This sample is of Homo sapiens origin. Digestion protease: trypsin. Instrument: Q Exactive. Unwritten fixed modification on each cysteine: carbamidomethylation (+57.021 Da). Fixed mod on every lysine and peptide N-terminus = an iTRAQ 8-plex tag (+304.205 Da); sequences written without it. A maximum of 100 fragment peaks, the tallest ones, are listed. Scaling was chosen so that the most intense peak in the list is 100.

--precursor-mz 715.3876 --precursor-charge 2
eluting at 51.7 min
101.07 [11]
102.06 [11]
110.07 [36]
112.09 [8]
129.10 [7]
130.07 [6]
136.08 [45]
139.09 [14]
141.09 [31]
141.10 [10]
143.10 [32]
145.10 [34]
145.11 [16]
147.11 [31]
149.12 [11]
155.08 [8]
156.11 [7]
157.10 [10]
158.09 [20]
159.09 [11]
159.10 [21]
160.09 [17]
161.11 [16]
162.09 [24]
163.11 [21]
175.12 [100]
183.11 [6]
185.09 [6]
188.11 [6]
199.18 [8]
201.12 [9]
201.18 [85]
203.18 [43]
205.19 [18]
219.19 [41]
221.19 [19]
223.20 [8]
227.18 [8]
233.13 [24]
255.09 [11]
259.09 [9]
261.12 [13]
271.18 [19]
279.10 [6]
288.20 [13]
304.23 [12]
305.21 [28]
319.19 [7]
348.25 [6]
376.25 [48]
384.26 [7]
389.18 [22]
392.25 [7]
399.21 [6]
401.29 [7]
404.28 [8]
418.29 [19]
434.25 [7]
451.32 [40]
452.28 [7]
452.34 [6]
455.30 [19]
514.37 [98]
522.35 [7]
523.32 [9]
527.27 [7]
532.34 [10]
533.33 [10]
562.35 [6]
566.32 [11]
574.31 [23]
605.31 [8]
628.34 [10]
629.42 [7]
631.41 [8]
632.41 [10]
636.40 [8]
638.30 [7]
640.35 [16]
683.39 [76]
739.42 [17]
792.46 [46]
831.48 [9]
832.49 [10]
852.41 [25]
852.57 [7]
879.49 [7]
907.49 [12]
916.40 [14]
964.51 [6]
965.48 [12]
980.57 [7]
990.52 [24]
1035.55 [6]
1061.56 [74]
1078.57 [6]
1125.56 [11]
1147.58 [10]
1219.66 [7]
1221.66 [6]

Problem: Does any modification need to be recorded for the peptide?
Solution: Yes, namely oxidation on M2.

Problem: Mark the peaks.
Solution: 175.12 = y1 +R; 288.20 = y2 +L; 401.29 = y3 +L; 514.37 = y4 +L; 792.46 = y6 +YD; 907.49 = y7 +D; 376.25 = b1 +A; 916.40 = b5; 158.09 = y1-NH3; 271.18 = y2-NH3; 384.26 = y3-NH3; 990.52 = y8-CH4SO; 965.48 = b6-CH4SO; 1078.57 = b7-CH4SO; 348.25 = a1; 683.39 = precursor-CH4SO²⁺; 112.09 = imm. R-NH3; 136.08 = imm. Y

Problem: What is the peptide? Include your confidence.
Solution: AM(+15.99)DYDLLLR
Estimated probability: 0.99

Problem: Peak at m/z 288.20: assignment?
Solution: You are looking at y2 at m/z 288.20, which corresponds to the last 2 residues (LR), charge 1+.

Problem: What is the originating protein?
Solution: Laminin subunit beta-2 (LAMB2, P55268), residues 618 to 626.